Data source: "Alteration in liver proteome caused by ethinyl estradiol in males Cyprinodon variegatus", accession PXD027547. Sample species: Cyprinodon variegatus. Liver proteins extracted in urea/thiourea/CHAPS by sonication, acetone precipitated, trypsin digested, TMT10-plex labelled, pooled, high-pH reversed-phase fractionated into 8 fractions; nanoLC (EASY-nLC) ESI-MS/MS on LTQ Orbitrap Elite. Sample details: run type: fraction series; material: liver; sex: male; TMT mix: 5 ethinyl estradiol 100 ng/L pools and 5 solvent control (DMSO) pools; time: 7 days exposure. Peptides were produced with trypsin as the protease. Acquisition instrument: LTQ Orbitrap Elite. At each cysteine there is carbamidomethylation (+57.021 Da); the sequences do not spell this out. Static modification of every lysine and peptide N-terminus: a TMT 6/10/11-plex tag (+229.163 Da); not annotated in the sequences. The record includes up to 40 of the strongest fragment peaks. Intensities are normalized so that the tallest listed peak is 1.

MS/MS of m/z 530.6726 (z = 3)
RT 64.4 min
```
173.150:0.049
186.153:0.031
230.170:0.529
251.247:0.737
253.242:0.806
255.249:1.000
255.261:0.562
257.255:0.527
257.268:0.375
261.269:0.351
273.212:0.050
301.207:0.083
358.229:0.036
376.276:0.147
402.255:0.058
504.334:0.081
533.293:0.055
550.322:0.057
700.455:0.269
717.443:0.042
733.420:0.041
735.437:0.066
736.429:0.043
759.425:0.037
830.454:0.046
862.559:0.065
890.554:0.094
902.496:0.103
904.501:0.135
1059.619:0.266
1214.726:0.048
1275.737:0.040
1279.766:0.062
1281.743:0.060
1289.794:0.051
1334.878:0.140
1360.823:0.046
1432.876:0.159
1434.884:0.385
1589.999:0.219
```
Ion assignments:
* 376.276 = y1 +K
* 504.334 = y2 +Q
* 700.455 = y4 +PV
* 1289.794 = y7 +TMK
* 301.207 = b1 +A
* 402.255 = b2 +T
* 533.293 = b3 +M
* 890.554 = b4 +K
* 1214.726 = b7 +PVQ
* 273.212 = a1
* 862.559 = a4
* 1589.999 = parent
* 230.170 = cleaved tag
Proposed peptides:
* ATMKPVQK 0.90
Modified residues: only the fixed ones; Elemental formula: C63[13C]12H131N14[15N]3O17S; Matched intensity: 22%; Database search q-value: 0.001; Protein: Endoplasmic reticulum chaperone BIP (A0A3Q2EDD4); Location: 335-342; Species: Cyprinodon variegatus; Measured neutral mass: 1588.996 Da